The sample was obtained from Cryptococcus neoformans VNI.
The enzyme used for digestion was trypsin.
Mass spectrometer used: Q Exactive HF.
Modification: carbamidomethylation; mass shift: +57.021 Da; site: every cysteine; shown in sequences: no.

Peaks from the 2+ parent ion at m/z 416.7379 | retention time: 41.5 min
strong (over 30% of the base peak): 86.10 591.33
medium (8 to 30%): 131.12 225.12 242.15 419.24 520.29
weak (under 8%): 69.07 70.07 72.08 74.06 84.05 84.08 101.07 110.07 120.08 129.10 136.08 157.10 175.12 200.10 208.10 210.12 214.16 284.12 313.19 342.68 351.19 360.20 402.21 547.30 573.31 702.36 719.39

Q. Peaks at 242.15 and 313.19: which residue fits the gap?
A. The spacing of 71.04 matches alanine (A), whose residue mass is 71.04.

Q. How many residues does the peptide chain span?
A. Its length is 7 residues.

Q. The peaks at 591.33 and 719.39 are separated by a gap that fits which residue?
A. That is a gap of 128.06, so it matches glutamine (Q) (residue mass 128.06).

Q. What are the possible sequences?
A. IQATPFR (0.99)

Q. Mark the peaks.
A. 70.07 [imm. P], 74.06 [imm. T], 84.05 [imm. Q-NH3], 86.10 [imm. L/I], 101.07 [imm. Q], 120.08 [imm. F], 175.12 [y1], 200.10 [internal QA], 214.16 [a2], 225.12 [b2-NH3], 242.15 [b2], 313.19 [b3], 351.19 [y6-H2O^2], 360.20 [y6^2], 402.21 [y3-NH3], 419.24 [y3], 520.29 [y4], 573.31 [y5-H2O], 591.33 [y5], 702.36 [y6-NH3], 719.39 [y6]

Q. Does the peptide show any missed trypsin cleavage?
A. Missed cleavages: none.